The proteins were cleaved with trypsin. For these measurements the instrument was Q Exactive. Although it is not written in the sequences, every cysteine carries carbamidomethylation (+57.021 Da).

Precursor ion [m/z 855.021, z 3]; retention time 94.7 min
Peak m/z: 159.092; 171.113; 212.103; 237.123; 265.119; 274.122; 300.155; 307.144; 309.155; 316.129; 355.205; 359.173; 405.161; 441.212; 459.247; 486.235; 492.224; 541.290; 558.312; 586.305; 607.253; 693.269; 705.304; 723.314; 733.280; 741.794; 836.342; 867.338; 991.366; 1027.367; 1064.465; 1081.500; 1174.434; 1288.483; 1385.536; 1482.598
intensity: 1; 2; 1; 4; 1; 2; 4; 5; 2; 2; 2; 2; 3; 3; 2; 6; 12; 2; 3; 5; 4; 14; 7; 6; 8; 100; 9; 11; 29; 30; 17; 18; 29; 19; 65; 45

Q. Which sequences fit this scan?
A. TYGQCLMLNPPNFCEMDGQCK
Estimated confidence: very strong

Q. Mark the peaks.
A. 307.14 is y2, 492.22 is y4, 607.25 is y5, 867.34 is y7, 1027.37 is y8, 1174.43 is y9, 1288.48 is y10, 1385.54 is y11, 693.27 is y11²⁺, 1482.60 is y12, 741.79 is y12²⁺, 265.12 is b2, 723.31 is b6, 733.28 is y12-NH3²⁺, 705.30 is b6-H2O, 836.34 is b7-H2O, 1064.47 is b9-NH3, 237.12 is a2, 212.10 is int(NP), 274.12 is int(CL), 309.16 is int(NPP), 359.17 is int(MLN), 405.16 is int(CLM)

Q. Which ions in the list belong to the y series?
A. y2, y4, y5, y7, y8, y9, y10, y11 and y12.

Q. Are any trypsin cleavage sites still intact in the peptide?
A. Missed sites: 0.